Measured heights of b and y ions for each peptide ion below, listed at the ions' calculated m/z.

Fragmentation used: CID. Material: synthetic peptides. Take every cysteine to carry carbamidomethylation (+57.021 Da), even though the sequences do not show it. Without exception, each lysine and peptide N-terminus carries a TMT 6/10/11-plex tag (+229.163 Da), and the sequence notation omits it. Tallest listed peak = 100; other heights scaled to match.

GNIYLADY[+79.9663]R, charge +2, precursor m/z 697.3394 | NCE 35
287.192 : 1 = b1
359.152 : 1 = y5++
401.235 : 9 = b2
418.149 : 86 = y2
514.319 : 8 = b3
533.176 : 2 = y3
604.213 : 4 = y4
677.382 : 10 = b4
717.297 : 4 = y5
790.466 : 11 = b5
861.503 : 8 = b6
880.360 : 8 = y6
976.530 : 100 = b7
993.444 : 3 = y7
1107.487 : 1 = y8
1219.560 : 2 = b8

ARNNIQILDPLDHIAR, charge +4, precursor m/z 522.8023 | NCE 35
246.156 : 2 = y2
248.653 : 3 = y4++
306.167 : 2 = y5++
359.240 : 4 = y3
362.709 : 1 = y6++
411.235 : 100 = y7++
463.772 : 6 = b6++
496.299 : 5 = y4
506.619 : 3 = y13+++
576.856 : 3 = b8++
577.323 : 6 = b13+++
611.326 : 11 = y5
615.018 : 2 = b14+++
634.370 : 92 = b9++
682.896 : 5 = b10++
724.410 : 2 = y6
739.438 : 2 = b11++
796.952 : 3 = b12++
821.463 : 1 = y7

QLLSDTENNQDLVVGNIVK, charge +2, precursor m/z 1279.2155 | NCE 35
358.229 : 4 = b1
376.276 : 19 = y1
471.313 : 21 = b2
475.344 : 25 = y2
584.397 : 33 = b3
588.428 : 11 = y3
671.429 : 15 = b4
702.471 : 10 = y4
714.425 : 2 = y11++
759.493 : 89 = y5
786.456 : 100 = b5
858.561 : 84 = y6
886.491 : 1 = y14++
887.504 : 15 = b6
957.629 : 38 = y7
1016.546 : 31 = b7
1070.714 : 85 = y8
1100.605 : 1 = y18++
1130.589 : 20 = b8
1185.740 : 23 = y9
1244.632 : 16 = b9
1313.799 : 11 = y10
1372.691 : 20 = b10
1427.842 : 19 = y11
1487.718 : 87 = b11
1541.885 : 32 = y12
1600.802 : 46 = b12
1670.927 : 10 = y13
1699.870 : 74 = b13
1771.975 : 78 = y14
1798.938 : 66 = b14
1855.960 : 8 = b15
1887.002 : 11 = y15
1970.003 : 7 = b16
1974.034 : 24 = y16

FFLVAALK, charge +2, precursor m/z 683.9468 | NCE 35
376.276 : 48 = y1
377.239 : 41 = b1
489.360 : 42 = y2
524.307 : 54 = b2
560.397 : 54 = y3
631.434 : 100 = y4
637.391 : 79 = b3
730.502 : 66 = y5
736.460 : 75 = b4
807.497 : 46 = b5
843.586 : 42 = y6
878.534 : 46 = b6
990.655 : 54 = y7
991.618 : 41 = b7

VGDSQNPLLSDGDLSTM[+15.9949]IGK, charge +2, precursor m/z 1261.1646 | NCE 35
376.276 : 4 = y1
386.260 : 2 = b2
433.297 : 11 = y2
501.287 : 56 = b3
546.381 : 6 = y3
588.319 : 4 = b4
693.417 : 1 = y4
716.378 : 9 = b5
794.464 : 4 = y5
797.932 : 1 = y13++
830.421 : 47 = b6
846.458 : 2 = y14++
881.496 : 10 = y6
927.473 : 4 = b7
967.509 : 2 = y16++
994.580 : 34 = y7
1040.557 : 21 = b8
1068.538 : 1 = y18++
1097.049 : 4 = y19++
1109.607 : 3 = y8
1153.641 : 52 = b9
1166.629 : 54 = y9
1240.673 : 14 = b10
1281.656 : 8 = y10
1355.700 : 100 = b11
1368.688 : 32 = y11
1412.722 : 5 = b12
1481.772 : 10 = y12
1527.749 : 49 = b13
1594.856 : 3 = y13
1640.833 : 12 = b14
1691.909 : 26 = y14
1727.865 : 6 = b15
1805.952 : 4 = y15
1828.913 : 2 = b16
1975.948 : 3 = b17

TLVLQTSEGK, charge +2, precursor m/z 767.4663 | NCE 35
331.218 : 27 = b1
376.276 : 10 = y1
433.297 : 54 = y2
444.302 : 58 = b2
543.370 : 95 = b3
562.340 : 16 = y3
649.372 : 44 = y4
656.454 : 59 = b4
750.419 : 66 = y5
784.513 : 38 = b5
878.478 : 44 = y6
885.561 : 23 = b6
972.593 : 7 = b7
991.562 : 100 = y7
1090.631 : 40 = y8
1101.635 : 23 = b8
1158.657 : 7 = b9
1203.715 : 23 = y9

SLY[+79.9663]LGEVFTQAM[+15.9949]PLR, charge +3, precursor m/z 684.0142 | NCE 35
266.649 : 7 = y4++
288.203 : 5 = y2
302.168 : 1 = y5++
317.202 : 1 = b1
366.197 : 7 = y6++
385.256 : 100 = y3
416.721 : 21 = y7++
430.286 : 10 = b2
490.255 : 52 = y8++
532.291 : 60 = y4
539.789 : 27 = y9++
603.328 : 71 = y5
604.311 : 71 = y10++
632.821 : 41 = y11++
673.316 : 19 = b3
689.363 : 5 = y12++
731.387 : 32 = y6
786.400 : 18 = b4
810.878 : 7 = y13++
832.435 : 45 = y7
843.422 : 7 = b5
867.420 : 7 = y14++
972.464 : 48 = b6
979.503 : 21 = y8
1071.532 : 58 = b7
1078.571 : 4 = y9
1207.614 : 3 = y10
1218.601 : 15 = b8
1319.649 : 5 = b9
1447.707 : 4 = b10

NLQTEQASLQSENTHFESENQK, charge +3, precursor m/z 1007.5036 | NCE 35
344.213 : 3 = b1
374.214 : 1 = y4++
376.276 : 16 = y1
457.297 : 5 = b2
482.251 : 5 = y6++
504.334 : 9 = y2
555.785 : 1 = y7++
585.356 : 10 = b3
618.377 : 15 = y3
624.315 : 14 = y8++
674.838 : 6 = y9++
686.403 : 3 = b4
731.860 : 12 = y10++
747.420 : 7 = y4
796.381 : 2 = y11++
815.446 : 29 = b5
834.452 : 23 = y5
839.897 : 7 = y12++
903.926 : 8 = y13++
943.505 : 100 = b6
960.468 : 9 = y14++
963.494 : 59 = y6
1014.542 : 12 = b7
1029.508 : 12 = b16++
1039.503 : 3 = y16++
1094.029 : 13 = b17++
1101.574 : 10 = b8
1103.532 : 10 = y17++
1110.563 : 47 = y7
1137.545 : 7 = b18++
1202.067 : 8 = b19++
1214.658 : 9 = b9
1218.578 : 2 = y19++
1247.622 : 29 = y8
1259.088 : 8 = b20++
1282.607 : 1 = y20++
1323.117 : 14 = b21++
1339.149 : 9 = y21++
1342.716 : 26 = b10
1348.669 : 6 = y9
1429.748 : 8 = b11
1462.712 : 5 = y10
1558.791 : 13 = b12
1591.755 : 2 = y11
1672.834 : 7 = b13
1678.787 : 2 = y12
1773.882 : 7 = b14

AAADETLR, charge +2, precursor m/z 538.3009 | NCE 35
175.119 : 12 = y1
288.203 : 3 = y2
301.207 : 10 = b1
372.244 : 10 = b2
388.201 : 1 = y7++
389.251 : 25 = y3
443.282 : 10 = b3
518.293 : 90 = y4
558.308 : 100 = b4
633.320 : 3 = y5
687.351 : 31 = b5
704.357 : 7 = y6
775.394 : 12 = y7
788.399 : 26 = b6
901.483 : 14 = b7

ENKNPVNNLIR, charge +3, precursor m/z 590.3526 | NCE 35
175.119 : 7 = y1
288.203 : 1 = y2
359.213 : 11 = b1
401.287 : 10 = y3
413.251 : 3 = y7++
415.760 : 11 = b3++
473.256 : 99 = b2
515.330 : 6 = y4
521.308 : 16 = b5++
570.843 : 23 = b6++
627.864 : 21 = b7++
629.373 : 17 = y5
648.901 : 10 = y9++
684.885 : 67 = b8++
705.923 : 23 = y10++
728.441 : 9 = y6
741.427 : 100 = b9++
797.969 : 47 = b10++
825.494 : 37 = y7
939.537 : 9 = y8
944.557 : 6 = b4

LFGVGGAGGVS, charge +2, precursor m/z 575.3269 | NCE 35
504.241 : 31 = y7
547.344 : 38 = b3
646.413 : 38 = b4
703.434 : 8 = b5
831.493 : 23 = b7
888.514 : 8 = b8
945.536 : 100 = b9

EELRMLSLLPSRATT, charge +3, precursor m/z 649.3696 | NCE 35
316.672 : 2 = y6++
359.213 : 8 = b1
379.224 : 12 = b4++
444.744 : 3 = b5++
488.255 : 43 = b2
501.286 : 3 = b6++
529.814 : 1 = y10++
535.283 : 5 = y5
544.802 : 10 = b7++
595.334 : 15 = y11++
601.339 : 29 = b3
632.336 : 38 = y6
657.886 : 33 = b9++
673.385 : 1 = y12++
706.413 : 1 = b10++
729.927 : 100 = y13++
745.420 : 12 = y7
749.929 : 5 = b11++
757.441 : 1 = b4
794.448 : 9 = y14++
827.979 : 3 = b12++
858.504 : 8 = y8
863.498 : 3 = b13++
888.481 : 3 = b5
914.022 : 2 = b14++
945.536 : 8 = y9
1058.620 : 4 = y10
1189.661 : 6 = y11
1201.681 : 2 = b8
1314.765 : 2 = b9

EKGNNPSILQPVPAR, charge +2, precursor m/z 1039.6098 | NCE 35
343.209 : 18 = y3
359.213 : 5 = b1
442.277 : 1 = y4
539.330 : 60 = y5
593.335 : 21 = b7++
649.877 : 28 = b8++
653.367 : 2 = y12++
667.389 : 18 = y6
681.878 : 1 = y13++
706.419 : 27 = b9++
716.471 : 29 = b2
770.448 : 80 = b10++
773.492 : 10 = b3
780.473 : 50 = y7
818.975 : 9 = b11++
860.507 : 87 = y14++
868.509 : 23 = b12++
887.535 : 31 = b4
893.557 : 12 = y8
917.035 : 2 = b13++
952.554 : 32 = b14++
980.589 : 9 = y9
1001.578 : 100 = b5
1077.641 : 100 = y10
1098.631 : 4 = b6
1185.663 : 15 = b7
1191.684 : 26 = y11
1298.747 : 36 = b8
1305.727 : 14 = y12
1362.749 : 51 = y13
1411.831 : 48 = b9
1539.890 : 81 = b10
1636.942 : 3 = b11
1720.007 : 20 = y14
1736.011 : 39 = b12
1904.101 : 19 = b14